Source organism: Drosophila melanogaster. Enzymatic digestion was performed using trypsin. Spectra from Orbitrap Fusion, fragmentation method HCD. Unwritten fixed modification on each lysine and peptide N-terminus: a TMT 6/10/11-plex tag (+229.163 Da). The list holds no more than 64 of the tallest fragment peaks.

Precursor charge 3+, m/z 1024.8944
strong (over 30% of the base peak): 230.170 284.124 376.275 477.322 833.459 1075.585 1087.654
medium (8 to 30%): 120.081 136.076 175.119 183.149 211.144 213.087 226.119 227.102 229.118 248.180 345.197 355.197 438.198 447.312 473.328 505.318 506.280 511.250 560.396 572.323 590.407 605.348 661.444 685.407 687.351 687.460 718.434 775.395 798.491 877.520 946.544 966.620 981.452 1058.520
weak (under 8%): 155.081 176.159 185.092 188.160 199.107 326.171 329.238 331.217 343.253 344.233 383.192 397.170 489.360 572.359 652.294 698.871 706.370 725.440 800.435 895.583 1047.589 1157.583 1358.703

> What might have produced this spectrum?
FEVLDLEPEGVQAETVPLSETIAK - very high

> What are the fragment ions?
{"immonium F": 120.081, "intact tag": 230.170, "int(PEG)": 284.124, "y1": 376.275, "int(PEGV)": 383.192, "y2": 447.312, "b2": 506.280, "int(PEGVQ)": 511.250, "y3": 560.396, "b3": 605.348, "y4": 661.444, "b4": 718.434, "b5": 833.459, "y6": 877.520, "b6": 946.544, "a7": 1047.589, "b7": 1075.585, "y8": 1087.654, "b10": 1358.703}